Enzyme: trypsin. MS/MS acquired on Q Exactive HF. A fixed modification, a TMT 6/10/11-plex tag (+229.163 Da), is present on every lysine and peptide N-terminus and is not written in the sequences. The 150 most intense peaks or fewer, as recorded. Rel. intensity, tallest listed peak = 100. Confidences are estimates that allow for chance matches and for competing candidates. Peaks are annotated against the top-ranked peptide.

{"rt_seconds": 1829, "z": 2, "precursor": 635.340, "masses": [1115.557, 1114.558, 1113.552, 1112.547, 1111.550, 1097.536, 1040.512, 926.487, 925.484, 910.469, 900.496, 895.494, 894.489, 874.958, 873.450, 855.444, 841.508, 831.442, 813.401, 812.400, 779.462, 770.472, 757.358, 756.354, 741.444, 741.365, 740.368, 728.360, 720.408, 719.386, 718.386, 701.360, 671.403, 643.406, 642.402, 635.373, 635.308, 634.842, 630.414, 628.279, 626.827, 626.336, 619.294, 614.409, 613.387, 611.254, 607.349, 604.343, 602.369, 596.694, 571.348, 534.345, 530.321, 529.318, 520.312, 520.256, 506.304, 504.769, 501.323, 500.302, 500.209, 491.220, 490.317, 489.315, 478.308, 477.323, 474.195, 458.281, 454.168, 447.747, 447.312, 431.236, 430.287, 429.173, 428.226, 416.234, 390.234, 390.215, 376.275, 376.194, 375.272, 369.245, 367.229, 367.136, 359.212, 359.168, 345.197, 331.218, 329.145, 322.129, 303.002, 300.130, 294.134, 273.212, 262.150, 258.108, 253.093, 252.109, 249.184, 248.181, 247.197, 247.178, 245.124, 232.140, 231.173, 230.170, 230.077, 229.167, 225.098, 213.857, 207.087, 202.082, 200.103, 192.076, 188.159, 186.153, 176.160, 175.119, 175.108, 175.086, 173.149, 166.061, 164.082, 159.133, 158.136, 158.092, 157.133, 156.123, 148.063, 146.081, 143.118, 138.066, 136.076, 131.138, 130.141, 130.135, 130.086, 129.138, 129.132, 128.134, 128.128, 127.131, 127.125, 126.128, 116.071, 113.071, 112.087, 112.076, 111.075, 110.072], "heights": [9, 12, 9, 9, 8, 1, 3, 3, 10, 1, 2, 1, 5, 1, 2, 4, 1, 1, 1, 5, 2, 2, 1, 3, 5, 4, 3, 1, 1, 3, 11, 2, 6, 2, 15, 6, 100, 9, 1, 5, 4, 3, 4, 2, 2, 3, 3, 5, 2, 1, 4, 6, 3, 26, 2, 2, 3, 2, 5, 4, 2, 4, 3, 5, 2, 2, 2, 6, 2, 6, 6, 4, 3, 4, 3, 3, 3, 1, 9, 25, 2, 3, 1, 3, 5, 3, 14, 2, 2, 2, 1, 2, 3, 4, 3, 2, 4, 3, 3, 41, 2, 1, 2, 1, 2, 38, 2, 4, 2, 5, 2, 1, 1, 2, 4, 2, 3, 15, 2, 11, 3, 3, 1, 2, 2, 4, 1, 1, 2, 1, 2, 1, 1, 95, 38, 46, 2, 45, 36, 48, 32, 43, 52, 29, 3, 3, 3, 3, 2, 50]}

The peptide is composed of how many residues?
Its length is 9 residues.

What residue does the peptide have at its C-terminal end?
Arginine [R].

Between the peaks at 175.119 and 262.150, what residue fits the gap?
Delta = 87.031; match: serine (S) (residue mass 87.032).

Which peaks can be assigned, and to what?
175.119 (y(1) +R); 262.150 (y(2) +S); 376.194 (y(3) +N); 491.220 (y(4) +D); 628.279 (y(5) +H); 741.365 (y(6) +I); 812.400 (y(7) +A); 925.484 (y(8) +L); 345.197 (b(1) +D); 458.281 (b(2) +L); 529.318 (b(3) +A); 642.402 (b(4) +I); 779.462 (b(5) +H); 390.234 (b(5)(2+)); 894.489 (b(6) +D); 447.747 (b(6)(2+)); 504.769 (b(7)(2+) +N); 158.092 (y(1)-NH3); 245.124 (y(2)-NH3); 359.168 (y(3)-NH3); 474.195 (y(4)-NH3); 611.254 (y(5)-NH3); 430.287 (a(2)); 501.323 (a(3)); 614.409 (a(4)); 626.336 (parent-H2O(2+)); 626.827 (parent-NH3(2+)); 202.082 (internal NS); 225.098 (internal HD-CO); 230.077 (internal DN); 253.093 (internal HD); 367.136 (internal HDN); 454.168 (internal HDNS); 110.072 (Imm-H); 112.087 (Imm-R-NH3); 230.170 (tag ion); 126.128 (reporter); 127.125 (reporter); 127.131 (reporter); 128.128 (reporter); 128.134 (reporter); 129.132 (reporter); 129.138 (reporter); 130.135 (reporter); 130.141 (reporter); 131.138 (reporter); 111.075 (Imm-H+i); 231.173 (tag ion+i); 530.321 (b(3)+i); 643.406 (b(4)+i); 813.401 (y(7)+i); 895.494 (b(6)+i); 926.487 (y(8)+i)

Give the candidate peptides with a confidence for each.
DLAIHDNSR (secure, 99%)

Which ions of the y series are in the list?
y1, y2, y3, y4, y5, y6, y7 and y8.

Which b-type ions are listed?
b1, b2, b3, b4, b5, b6 and b7.

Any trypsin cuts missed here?
No.